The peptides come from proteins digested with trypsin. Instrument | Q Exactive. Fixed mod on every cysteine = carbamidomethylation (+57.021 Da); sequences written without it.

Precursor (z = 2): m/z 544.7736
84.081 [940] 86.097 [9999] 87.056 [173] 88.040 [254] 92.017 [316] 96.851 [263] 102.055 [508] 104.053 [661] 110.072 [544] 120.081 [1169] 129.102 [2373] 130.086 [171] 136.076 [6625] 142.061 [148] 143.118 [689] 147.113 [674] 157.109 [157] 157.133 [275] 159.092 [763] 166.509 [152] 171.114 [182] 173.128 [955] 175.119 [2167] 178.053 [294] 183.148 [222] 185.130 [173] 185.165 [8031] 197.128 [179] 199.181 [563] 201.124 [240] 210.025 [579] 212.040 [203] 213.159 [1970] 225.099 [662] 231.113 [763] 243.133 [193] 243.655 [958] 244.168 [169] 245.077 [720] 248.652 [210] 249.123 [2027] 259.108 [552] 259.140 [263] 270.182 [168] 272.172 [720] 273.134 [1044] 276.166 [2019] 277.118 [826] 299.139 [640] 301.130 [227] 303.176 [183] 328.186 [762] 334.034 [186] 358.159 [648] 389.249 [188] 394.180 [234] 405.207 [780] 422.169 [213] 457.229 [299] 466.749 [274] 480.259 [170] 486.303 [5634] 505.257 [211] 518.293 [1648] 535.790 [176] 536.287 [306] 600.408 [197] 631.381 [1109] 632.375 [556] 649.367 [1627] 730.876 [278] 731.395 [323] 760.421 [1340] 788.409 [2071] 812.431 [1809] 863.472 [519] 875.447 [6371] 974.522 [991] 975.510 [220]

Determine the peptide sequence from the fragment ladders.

Neutral precursor mass: 1087.533 Da, from m/z 544.7736 at charge 2+.

Reading from the C-terminal end, the y series starts at water plus a proton (19.018):
y1 175.119: +156.101 = R
y2 276.166: +101.047 = T
y3 389.249: +113.083 = L/I
y4 486.303: +97.054 = P
y5 649.367: +163.064 = Y
y6 812.431: +163.064 = Y
Subtracting the last y ion from MH+: 276.11 = a gap, perhaps E + F

Together the steps give [gap 276.11]YYPLTR, with each open stretch written as its mass. L is written for L/I.

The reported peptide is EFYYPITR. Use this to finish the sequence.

EF weighs 276.111, for the gap of 276.11.
Its calculated mass is 1087.534 Da, and the precursor gives 1087.533.

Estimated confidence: 0.99
Interpreted peaks: y(1) at 175.119, y(2) at 276.166, y(3) at 389.249, y(4) at 486.303, y(4)++ at 243.655, y(5) at 649.367, y(6) at 812.431, b(2) at 277.118, y(1)-H2O at 157.109, y(2)-NH3 at 259.140, b(2)-H2O at 259.108, b(3)-H2O at 422.169, a(1) at 102.055, a(2) at 249.123, Imm-L/I at 86.097, Imm-F at 120.081, Imm-Y at 136.076